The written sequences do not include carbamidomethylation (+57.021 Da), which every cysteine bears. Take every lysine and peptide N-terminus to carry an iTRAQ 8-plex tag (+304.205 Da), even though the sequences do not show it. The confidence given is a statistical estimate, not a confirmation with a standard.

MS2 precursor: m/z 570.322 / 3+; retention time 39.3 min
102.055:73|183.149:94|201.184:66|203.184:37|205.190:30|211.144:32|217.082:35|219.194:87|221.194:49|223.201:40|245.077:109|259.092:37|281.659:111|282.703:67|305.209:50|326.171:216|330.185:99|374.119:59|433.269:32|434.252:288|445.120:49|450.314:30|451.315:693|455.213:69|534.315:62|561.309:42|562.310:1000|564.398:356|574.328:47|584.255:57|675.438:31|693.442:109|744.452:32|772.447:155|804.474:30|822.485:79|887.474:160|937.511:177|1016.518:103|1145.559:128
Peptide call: EQPLDEELK (99%)
Modified residues: only the fixed ones | Molecular formula: C61[13C]14H125N17[15N]2O25 | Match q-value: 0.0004 | Measured neutral mass: 1707.944 Da | Stretches of unproven order: P3-L4
Annotation: 102.055: imm E, 183.149: internal PL-CO, 211.144: internal PL, 217.082: internal DE-CO, 245.077: internal DE, 259.092: internal EE, 282.703: y2++, 305.209: tag ion, 326.171: internal PLD, 374.119: internal DEE, 434.252: b1, 451.315: y1, 455.213: internal PLDE, 534.315: a2, 562.310: b2, 564.398: y2, 574.328: y7++, 584.255: internal PLDEE, 675.438: y3-H2O, 693.442: y3, 744.452: a4, 772.447: b4, 804.474: y4-H2O, 822.485: y4, 887.474: b5, 937.511: y5, 1016.518: b6, 1145.559: b7

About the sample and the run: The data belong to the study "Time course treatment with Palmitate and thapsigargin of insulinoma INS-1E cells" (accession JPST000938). Species of origin: Rattus rattus. Sample conditions: material: INS-1E insulinoma cells; strain: INS-1E. The protein sample was treated with trypsin for digestion. Instrument used: LTQ Orbitrap Velos. Fragmentation used: HCD.